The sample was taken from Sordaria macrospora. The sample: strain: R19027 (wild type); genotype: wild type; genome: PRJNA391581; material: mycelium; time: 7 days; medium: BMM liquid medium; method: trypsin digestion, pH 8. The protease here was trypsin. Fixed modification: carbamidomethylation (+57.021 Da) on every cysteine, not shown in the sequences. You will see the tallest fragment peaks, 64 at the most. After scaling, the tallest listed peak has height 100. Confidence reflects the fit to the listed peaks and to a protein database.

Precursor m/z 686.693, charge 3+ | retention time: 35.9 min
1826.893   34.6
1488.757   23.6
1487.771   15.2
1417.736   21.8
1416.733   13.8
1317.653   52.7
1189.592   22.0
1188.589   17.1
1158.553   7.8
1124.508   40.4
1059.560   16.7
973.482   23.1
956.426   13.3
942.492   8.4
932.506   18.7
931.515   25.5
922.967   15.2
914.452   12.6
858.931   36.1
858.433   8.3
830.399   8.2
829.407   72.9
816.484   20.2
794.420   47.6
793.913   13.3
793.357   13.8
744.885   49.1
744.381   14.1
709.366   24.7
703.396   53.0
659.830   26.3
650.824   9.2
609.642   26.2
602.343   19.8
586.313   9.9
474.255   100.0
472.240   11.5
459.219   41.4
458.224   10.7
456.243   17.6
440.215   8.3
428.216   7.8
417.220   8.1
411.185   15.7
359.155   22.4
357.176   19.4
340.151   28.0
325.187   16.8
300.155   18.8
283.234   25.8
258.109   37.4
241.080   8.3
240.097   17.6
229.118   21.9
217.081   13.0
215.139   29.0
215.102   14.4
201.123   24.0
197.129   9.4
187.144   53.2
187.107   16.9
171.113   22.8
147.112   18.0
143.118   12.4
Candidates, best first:
  ITQEVAVEEQDITKPTEK - almost certain
Mods: none | Theoretical neutral mass: 2057.0528 Da | Intensity explained: 48% | Bond coverage: 14 of 17 | Taxon: Sordaria macrospora
Peaks accounted for: y1 = 147.112, a2 = 187.144, b2-H2O = 197.129, b2 = 215.139, y4-NH3^2 = 229.118, int EVA = 300.155, b3-H2O = 325.187, int QEV = 357.176, int TQE = 359.155, int QEVA = 428.216, y4-H2O = 456.243, int TQEV = 458.224, b4 = 472.240, y4 = 474.255, y5 = 602.343, y11-NH3^2 = 650.824, y6 = 703.396, y13^2 = 744.381, y14^2 = 793.913, y7 = 816.484, y15^2 = 858.433, y8 = 931.515, y9 = 1059.560, y10 = 1188.589, y10+i = 1189.592, y11 = 1317.653, y12 = 1416.733, y12+i = 1417.736, y13 = 1487.771, y16-NH3 = 1826.893
Likely co-fragmented peptide: KVTHAVVTVPAYFNDNQR [z=3] - y3 = 417.220, y6 = 793.357, y7 = 956.426, y9 = 1124.508